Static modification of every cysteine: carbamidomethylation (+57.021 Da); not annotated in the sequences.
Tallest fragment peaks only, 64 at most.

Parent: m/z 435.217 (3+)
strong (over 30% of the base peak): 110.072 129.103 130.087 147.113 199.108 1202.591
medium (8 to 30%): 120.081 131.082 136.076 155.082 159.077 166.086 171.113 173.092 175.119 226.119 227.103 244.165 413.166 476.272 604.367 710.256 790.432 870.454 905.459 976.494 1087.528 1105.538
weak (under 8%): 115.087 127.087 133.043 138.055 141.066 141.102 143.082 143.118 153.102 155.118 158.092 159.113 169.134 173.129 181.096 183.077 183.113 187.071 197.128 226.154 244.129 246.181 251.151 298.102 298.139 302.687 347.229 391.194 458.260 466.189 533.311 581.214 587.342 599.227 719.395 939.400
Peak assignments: y1 (147.113), y2 (246.181), y3 (347.229), y4 (476.272), y5 (604.367), y5^2+ (302.687), y6 (719.395), y7 (790.432), y8 (905.459), y9 (976.494), y10 (1105.538), y11 (1202.591), b2 (199.108), y1-H2O (129.103), y1-NH3 (130.087), y4-H2O (458.260), y5-NH3 (587.342), y10-H2O (1087.528), b2-H2O (181.096), b9-H2O (939.400), a2 (171.113), PEA internal (298.139), PEAD internal (413.166), PEADAD internal (599.227)
Suggested sequence: TPEADADKETVK
How sure: 99%
PTMs: none | Molecular formula: C54H90N14O23 | Share of listed intensity explained: 55% | Bonds covered: 11 of 11 | Stretches of unproven order: none

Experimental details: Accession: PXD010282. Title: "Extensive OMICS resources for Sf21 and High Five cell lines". The study's record names Spodoptera frugiperda and Trichoplusia ni. The sample: strain: Sf21; material: cells; extract: tryptic peptides, high pH reversed-phase prefractionated; method: MaxQuant Andromeda peak list, HCD FTMS. Digestion protease: trypsin. These are deconvoluted peaks, so an ion of higher charge, the precursor included, can appear at its 1+ m/z.